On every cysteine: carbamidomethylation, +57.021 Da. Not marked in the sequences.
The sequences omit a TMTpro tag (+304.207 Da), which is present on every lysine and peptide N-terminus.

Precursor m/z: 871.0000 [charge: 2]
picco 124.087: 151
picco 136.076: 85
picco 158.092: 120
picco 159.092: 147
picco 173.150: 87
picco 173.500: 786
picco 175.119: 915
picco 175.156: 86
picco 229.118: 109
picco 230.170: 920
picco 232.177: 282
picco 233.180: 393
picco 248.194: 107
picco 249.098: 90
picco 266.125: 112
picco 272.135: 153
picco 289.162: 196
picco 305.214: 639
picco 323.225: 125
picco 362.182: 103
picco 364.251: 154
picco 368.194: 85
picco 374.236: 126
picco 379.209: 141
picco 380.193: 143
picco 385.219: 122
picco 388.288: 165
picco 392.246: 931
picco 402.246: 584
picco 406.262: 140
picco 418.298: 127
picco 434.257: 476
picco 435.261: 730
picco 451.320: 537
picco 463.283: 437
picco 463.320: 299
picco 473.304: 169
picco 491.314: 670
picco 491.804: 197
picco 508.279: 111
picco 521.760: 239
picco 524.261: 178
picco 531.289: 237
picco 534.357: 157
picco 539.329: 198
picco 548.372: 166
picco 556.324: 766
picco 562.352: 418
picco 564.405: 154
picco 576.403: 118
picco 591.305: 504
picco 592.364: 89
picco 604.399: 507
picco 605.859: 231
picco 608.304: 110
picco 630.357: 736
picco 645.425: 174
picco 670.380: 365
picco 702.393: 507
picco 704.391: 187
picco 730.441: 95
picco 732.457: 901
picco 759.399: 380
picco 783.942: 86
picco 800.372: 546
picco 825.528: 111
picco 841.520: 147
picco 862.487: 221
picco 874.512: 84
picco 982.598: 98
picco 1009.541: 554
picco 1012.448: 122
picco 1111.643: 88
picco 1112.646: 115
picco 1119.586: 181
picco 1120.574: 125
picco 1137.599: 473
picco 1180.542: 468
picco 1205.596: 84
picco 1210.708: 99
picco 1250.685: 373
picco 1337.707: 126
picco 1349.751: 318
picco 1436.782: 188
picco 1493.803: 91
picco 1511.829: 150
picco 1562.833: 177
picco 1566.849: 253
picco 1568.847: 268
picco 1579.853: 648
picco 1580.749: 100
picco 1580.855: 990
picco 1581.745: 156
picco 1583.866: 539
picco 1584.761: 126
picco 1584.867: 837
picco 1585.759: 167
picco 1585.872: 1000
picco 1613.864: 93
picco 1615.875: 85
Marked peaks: y1 +R (175.119), y2 +N (289.162), y3 +L (402.246), y4 +E (531.289), y5 +V (630.357), y6 +E (759.399), y8 +HL (1009.541), y9 +Q (1137.599), y10 +I (1250.685), y11 +V (1349.751), b1 +S (392.246), b2 +V (491.314), b3 +I (604.399), b4 +Q (732.457), b6 +HL (982.598), b6++ (491.804), b7 +E (1111.643), b7++ (556.324), b8 +V (1210.708), b8++ (605.859), b9++ +E (670.380), b11++ +LN (783.942), y1-NH3 (158.092), y2-NH3 (272.135), y3-NH3 (385.219), y9-H2O (1119.586), y9-NH3 (1120.574), b2-H2O (473.304), a1 (364.251), a2 (463.320), a3 (576.403), precursor-NH3++ (862.487), int HLE-H2O (362.182), int IQH (379.209), int HLE (380.193), tag ion (305.214), b7 isotope (1112.646)
Suggested sequence: SVIQHLEVELNR [0.99]
Modifications: only the fixed ones; Molecular formula: C70[13C]7H130N20[15N]2O23; Theoretical neutral mass: 1739.9855 Da; Explained intensity: 42%; Bonds covered: 10 of 11; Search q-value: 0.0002; Protein match: Kinesin heavy chain isoform 5C (Kif5c, P56536); Protein positions: 358-369; Order not shown by the fragments: H5-L6

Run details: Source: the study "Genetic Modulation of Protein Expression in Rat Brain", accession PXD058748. The sample was prepared from Rattus norvegicus. Sample details: material: whole brain. enzyme=trypsin. The fragmentation method was HCD, and the measurements were made on Orbitrap Fusion.